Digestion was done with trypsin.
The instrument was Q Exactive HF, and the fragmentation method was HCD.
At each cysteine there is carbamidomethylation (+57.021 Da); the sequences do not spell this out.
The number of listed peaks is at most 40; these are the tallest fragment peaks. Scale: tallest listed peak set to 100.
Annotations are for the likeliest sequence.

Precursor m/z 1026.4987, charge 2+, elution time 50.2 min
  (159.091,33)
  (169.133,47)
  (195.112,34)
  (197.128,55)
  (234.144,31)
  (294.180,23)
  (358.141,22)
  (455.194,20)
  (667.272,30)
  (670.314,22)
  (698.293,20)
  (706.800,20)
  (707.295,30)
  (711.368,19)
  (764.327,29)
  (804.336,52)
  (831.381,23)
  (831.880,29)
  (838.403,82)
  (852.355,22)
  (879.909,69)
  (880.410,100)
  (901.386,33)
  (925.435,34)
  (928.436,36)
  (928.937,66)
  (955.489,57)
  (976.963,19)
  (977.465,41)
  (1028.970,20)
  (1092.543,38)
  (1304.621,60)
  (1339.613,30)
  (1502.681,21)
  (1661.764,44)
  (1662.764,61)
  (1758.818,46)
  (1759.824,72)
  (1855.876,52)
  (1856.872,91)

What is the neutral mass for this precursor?
It is 2050.983 Da, since (m/z − 1.00728) × 2 gives that value.

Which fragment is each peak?
234.14 y2 +SK; 711.37 y6; 955.49 y8 +PF; 1092.54 y9 +H; 1304.62 y11 +PD; 1661.76 y14 +PME; 831.38 y14++; 1758.82 y15 +P; 879.91 y15++; 1855.88 y16 +P; 928.44 y16++; 976.96 y17++ +P; 197.13 b2 +VP; 294.18 b3 +P; 169.13 a2; 358.14 PME internal; 455.19 PPME internal; 667.27 PPMEPD internal; 831.88 y14++ isotope; 880.41 y15++ isotope; 928.94 y16++ isotope; 977.47 y17++ isotope; 1662.76 y14 isotope; 1759.82 y15 isotope; 1856.87 y16 isotope

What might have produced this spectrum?
VPPPPMEPDHPFYSNISK
Confidence in the match: 0.99

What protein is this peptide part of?
Probable phosphoglycerate mutase 4 (PGAM4, Q8N0Y7), residues 121 to 138 (not unique: other genes encoding it, 1).

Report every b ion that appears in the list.
b2 and b3.

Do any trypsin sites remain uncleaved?
No, none.

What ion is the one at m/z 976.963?
The peak at m/z 976.963 is assigned to y17++, which represents the last 17 residues (PPPPMEPDHPFYSNISK), charge 2+.